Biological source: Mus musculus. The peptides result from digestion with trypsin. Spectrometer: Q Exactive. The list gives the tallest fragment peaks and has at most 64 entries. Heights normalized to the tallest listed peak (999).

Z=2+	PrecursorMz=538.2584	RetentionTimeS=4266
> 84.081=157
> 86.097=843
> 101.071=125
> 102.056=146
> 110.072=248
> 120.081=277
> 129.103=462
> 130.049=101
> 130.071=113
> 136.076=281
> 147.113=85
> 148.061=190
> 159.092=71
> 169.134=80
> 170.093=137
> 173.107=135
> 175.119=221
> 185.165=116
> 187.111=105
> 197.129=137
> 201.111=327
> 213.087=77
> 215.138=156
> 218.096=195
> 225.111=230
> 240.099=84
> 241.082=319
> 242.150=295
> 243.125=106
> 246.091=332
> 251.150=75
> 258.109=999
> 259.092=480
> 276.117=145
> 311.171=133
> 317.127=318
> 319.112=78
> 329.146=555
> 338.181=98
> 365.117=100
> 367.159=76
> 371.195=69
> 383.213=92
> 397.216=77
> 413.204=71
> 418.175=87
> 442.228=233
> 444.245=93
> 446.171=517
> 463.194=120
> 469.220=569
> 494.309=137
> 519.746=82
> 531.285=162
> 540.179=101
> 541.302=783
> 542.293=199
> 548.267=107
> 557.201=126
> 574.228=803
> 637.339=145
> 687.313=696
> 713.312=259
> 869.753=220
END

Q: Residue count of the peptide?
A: Peptide length = 9 residues.

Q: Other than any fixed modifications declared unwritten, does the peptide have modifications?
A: Negative.

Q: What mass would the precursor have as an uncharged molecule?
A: First m/z − 1.00728, then × 2: 1074.502 Da.

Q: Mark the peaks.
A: immonium L/I 86.097 | immonium Q 101.071 | immonium E 102.056 | y1-H2O 130.049 | y1 148.061 | a2 218.096 | b2 246.091 | y2-H2O 258.109 | y2-NH3 259.092 | y2 276.117 | b3 317.127 | int AEQ 329.146 | y3-H2O 371.195 | a4 418.175 | int AEQI 442.228 | b4 446.171 | b5-NH3 557.201 | b5 574.228 | b6 687.313

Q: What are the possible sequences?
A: NMAEQIIQE
Conf.: almost certain
Other candidates: none close

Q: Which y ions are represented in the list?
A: y1 and y2.

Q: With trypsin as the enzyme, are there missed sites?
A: None.

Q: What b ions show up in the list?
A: b2, b3, b4, b5 and b6.